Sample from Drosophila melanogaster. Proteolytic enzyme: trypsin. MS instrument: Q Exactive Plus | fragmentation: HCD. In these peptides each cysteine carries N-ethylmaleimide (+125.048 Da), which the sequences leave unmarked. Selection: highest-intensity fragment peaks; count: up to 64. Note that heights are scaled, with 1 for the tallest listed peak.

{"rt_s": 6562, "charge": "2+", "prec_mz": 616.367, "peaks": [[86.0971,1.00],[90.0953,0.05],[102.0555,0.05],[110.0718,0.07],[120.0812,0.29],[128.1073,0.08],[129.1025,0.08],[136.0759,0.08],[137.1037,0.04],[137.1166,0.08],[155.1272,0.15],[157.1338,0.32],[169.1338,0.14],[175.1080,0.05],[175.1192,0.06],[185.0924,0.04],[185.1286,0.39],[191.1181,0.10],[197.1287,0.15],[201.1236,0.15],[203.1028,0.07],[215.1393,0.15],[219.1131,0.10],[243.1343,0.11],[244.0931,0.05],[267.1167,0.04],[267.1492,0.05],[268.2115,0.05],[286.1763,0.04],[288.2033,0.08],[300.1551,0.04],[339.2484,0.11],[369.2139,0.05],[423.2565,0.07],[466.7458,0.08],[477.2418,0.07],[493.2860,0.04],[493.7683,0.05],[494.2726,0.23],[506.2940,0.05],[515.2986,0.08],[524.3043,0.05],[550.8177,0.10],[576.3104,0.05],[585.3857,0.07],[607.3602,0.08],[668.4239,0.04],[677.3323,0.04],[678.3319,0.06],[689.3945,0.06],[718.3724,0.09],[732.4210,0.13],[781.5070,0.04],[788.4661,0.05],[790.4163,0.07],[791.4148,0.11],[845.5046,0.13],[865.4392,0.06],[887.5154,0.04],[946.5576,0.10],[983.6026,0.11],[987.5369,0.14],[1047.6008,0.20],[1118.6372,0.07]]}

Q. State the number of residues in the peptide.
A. It has 11 residues.

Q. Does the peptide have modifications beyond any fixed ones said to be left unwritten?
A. Yes. The peptide carries the following: oxidation on M6 and a heavy SILAC label on K11.

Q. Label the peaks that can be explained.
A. y1 +K(+8) at 155.13; y2 +L at 268.21; y3 +A at 339.25; y5 +FV at 585.39; y6 +M(ox) at 732.42; y7 +L at 845.50; y7++ at 423.26; y8 +T at 946.56; y9 +T at 1047.60; y9++ at 524.30; y10 +A at 1118.64; b2 +IA at 185.13; b3 +T at 286.18; y1-H2O at 137.12; y6-CH4SO at 668.42; y7-CH4SO at 781.51; y9-CH4SO at 983.60; y9-H2O++ at 515.30; y10-H2O++ at 550.82; b4-H2O at 369.21; a2 at 157.13; precursor-H2O++ at 607.36; internal-TT-CO at 175.11; internal-TT-H2O at 185.09; internal-TL-H2O at 197.13; internal-TT at 203.10; internal-TL at 215.14; imm. L/I at 86.10; imm. F at 120.08

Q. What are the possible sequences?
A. IATTLM(ox)FVALK(+8)
Certainty: almost certain, 99%